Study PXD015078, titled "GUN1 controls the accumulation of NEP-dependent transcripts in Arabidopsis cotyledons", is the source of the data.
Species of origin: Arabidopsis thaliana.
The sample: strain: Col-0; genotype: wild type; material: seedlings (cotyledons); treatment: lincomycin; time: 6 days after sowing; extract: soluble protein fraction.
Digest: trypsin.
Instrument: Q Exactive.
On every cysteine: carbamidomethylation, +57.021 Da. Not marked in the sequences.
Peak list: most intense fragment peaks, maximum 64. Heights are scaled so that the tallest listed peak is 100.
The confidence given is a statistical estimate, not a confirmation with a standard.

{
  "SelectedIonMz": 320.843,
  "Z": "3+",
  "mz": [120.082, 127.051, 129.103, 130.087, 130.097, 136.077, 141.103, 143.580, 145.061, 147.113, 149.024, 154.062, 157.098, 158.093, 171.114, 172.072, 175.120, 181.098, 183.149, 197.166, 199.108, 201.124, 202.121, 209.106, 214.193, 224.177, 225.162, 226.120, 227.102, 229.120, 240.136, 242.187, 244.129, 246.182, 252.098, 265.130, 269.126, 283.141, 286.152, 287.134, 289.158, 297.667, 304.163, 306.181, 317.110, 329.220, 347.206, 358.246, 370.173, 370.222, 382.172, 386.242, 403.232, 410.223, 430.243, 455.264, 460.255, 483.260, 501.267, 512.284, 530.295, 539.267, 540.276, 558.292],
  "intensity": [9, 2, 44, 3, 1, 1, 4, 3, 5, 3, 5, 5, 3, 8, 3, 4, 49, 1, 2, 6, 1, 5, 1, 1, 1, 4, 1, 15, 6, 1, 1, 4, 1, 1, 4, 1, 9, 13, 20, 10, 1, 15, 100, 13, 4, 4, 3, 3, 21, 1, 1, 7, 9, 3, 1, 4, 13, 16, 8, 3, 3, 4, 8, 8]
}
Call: KLSGDGVER
Est. probability: 99%
Modifications: none | Elemental formula: C39H69N13O15 | Calculated monoisotopic mass: 959.5036 Da | Share of listed intensity explained: 66% | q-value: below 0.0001 | Residues whose order the peaks leave open: K1-L2
Interpreted peaks: 127.051 = int. SG-H2O, 129.103 = int. GV-CO, 143.580 = y2-H2O++, 145.061 = int. SG, 157.098 = int. GV, 158.093 = y1-NH3+, 175.120 = y1+, 201.124 = int. LS, 202.121 = y3++, 214.193 = a2+, 224.177 = b2-H2O+, 225.162 = b2-NH3+, 229.120 = int. VE, 242.187 = b2+, 286.152 = y2-H2O+, 287.134 = y2-NH3+, 304.163 = y2+, 317.110 = int. SGDG, 329.220 = b3+, 358.246 = a4+, 386.242 = b4+, 403.232 = y3+, 460.255 = y4+, 483.260 = b5-H2O+, 501.267 = b5+, 530.295 = a6+, 540.276 = b6-H2O+, 558.292 = b6+